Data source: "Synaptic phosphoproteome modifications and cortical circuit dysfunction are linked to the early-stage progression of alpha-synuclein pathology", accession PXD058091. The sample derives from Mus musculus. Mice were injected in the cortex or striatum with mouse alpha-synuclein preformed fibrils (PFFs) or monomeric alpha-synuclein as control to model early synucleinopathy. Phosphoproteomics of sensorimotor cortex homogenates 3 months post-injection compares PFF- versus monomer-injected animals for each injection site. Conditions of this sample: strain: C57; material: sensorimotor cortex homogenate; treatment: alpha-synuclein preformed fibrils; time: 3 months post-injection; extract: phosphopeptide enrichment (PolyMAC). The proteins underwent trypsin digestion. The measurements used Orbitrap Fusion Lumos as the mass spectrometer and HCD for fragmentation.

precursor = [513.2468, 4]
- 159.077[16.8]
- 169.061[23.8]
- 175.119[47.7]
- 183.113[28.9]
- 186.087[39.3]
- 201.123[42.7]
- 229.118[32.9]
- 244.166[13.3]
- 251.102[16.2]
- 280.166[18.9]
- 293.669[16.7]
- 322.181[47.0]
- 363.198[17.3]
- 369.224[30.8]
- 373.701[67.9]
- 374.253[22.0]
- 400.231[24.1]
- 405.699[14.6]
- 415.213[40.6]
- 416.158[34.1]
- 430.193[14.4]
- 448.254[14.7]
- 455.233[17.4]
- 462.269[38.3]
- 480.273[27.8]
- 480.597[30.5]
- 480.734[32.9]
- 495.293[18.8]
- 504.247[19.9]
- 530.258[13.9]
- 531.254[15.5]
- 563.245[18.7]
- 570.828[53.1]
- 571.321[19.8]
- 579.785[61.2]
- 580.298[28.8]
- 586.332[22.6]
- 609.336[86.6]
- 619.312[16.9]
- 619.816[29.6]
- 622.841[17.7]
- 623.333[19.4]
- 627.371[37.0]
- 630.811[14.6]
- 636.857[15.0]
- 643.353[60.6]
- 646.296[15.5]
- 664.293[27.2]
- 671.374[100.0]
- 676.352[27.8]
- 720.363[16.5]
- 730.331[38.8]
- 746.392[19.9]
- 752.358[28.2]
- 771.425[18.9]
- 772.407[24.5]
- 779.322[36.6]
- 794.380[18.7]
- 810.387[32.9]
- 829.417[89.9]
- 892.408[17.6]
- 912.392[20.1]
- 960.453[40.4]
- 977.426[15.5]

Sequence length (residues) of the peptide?
19 residues.

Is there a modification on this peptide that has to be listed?
None to report.

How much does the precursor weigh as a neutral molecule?
Take the m/z, subtract 1.00728, multiply what remains by 4, and you get 2048.958 Da.

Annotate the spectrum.
175.119 y1+ +R, 374.253 y3+ +KA, 586.332 y5+ +PD, 293.669 y5++, 643.353 y6+ +G, 322.181 y6++, 829.417 y8+ +GE, 415.213 y8++, 960.453 y9+ +M, 480.734 y9++, 531.254 y10++ +T, 579.785 y11++ +P, 730.331 y14++ +ADD, 794.380 y15++ +K, 646.296 y18+++ +DAY, 229.118 b2+ +LD, 892.408 b8+, 201.123 a2+, 430.193 int. KADD

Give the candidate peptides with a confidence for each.
LDAYKADDPTMGEGPDKAR - 0.99

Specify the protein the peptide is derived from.
Syntaxin-binding protein 1 (Stxbp1, O08599), residues 209 to 227.